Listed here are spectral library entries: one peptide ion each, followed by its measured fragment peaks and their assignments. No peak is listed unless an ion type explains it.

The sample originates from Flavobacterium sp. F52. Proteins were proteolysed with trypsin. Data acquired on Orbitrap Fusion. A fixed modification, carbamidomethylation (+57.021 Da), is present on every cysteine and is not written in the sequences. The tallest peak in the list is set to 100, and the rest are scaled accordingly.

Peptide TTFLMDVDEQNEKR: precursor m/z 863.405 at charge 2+
mz:332.1617 h:81 label:b3-H2O
mz:346.1440 h:8 label:int. MDV
mz:350.1721 h:71 label:b3
mz:463.2529 h:38 label:b4
mz:546.2971 h:10 label:y4
mz:566.7599 h:9 label:y9 2+
mz:594.2961 h:10 label:b5
mz:688.8240 h:53 label:y11 2+
mz:709.3188 h:32 label:b6
mz:762.3572 h:100 label:y12 2+
mz:803.4034 h:54 label:y6
mz:812.8812 h:14 label:y13 2+
mz:854.3959 h:28 label:precursor-H2O 2+
mz:918.4237 h:55 label:y7
mz:1017.4908 h:54 label:y8
mz:1132.5182 h:19 label:y9
mz:1133.5248 h:20 label:y9 13C
P(correct): 0.99